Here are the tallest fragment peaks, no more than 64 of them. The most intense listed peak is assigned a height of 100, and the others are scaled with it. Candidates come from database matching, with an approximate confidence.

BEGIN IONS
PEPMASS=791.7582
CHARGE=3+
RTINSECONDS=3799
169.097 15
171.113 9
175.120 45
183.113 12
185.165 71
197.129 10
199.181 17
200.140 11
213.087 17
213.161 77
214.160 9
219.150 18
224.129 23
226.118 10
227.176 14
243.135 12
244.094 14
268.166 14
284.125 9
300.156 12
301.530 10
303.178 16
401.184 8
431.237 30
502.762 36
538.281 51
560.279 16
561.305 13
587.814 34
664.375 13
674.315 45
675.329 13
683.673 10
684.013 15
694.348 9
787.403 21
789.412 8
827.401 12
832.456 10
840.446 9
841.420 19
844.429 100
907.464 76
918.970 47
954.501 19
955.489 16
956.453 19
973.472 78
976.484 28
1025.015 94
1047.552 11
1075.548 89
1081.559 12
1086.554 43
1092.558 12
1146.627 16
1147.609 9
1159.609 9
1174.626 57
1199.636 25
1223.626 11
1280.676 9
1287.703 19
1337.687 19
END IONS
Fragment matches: 169.097 (int(AP)), 171.113 (int(AV)), 175.120 (y(1)), 185.165 (int(VL-CO)), 197.129 (int(PV)), 199.181 (int(LL-CO)), 213.087 (int(DP)), 213.161 (int(VL)), 226.118 (int(GAP)), 227.176 (int(LL)), 243.135 (int(LE)), 244.094 (b(3)), 268.166 (int(PAV)), 284.125 (int(DPA)), 300.156 (int(LEG)), 303.178 (y(2)), 431.237 (y(3)), 502.762 (b(10)++), 538.281 (b(11)++), 560.279 (y(4)), 587.814 (b(12)++), 664.375 (int(PRPVVD)), 674.315 (y(5)), 787.403 (y(6)), 827.401 (y(7)-NH3), 844.429 (y(7)), 907.464 (b(9)), 956.453 (y(8)-NH3), 973.472 (y(8)), 1047.552 (a(11)), 1075.548 (b(11)), 1086.554 (y(9)), 1146.627 (a(12)), 1174.626 (b(12)), 1199.636 (y(10)), 1287.703 (b(13))
Proposed sequence: DGAPRPVVDPAVLLEGLNEQQR, 99%
Modified residues: none | Formula: C102H169N31O34 | Calculated monoisotopic mass: 2372.2448 Da | Precursor mass error: +3.3 ppm | Share of listed intensity explained: 71% | Order taken from the database: D1-A3, P4-D9
Likely also present: VFGGPTALFEYGGLR, 2+, precursor 792.42. Ions: 694.348 (y(6)), 841.420 (y(7)), 954.501 (y(8)), 1337.687 (y(13))

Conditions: The sample was obtained from Streptomyces peucetius subsp. caesius. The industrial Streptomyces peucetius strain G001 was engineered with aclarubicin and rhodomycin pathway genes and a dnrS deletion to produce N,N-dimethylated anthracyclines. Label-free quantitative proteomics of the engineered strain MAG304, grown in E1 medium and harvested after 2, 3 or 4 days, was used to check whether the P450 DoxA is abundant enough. The protease used was trypsin. Instrument = Q Exactive HF; fragmentation = HCD.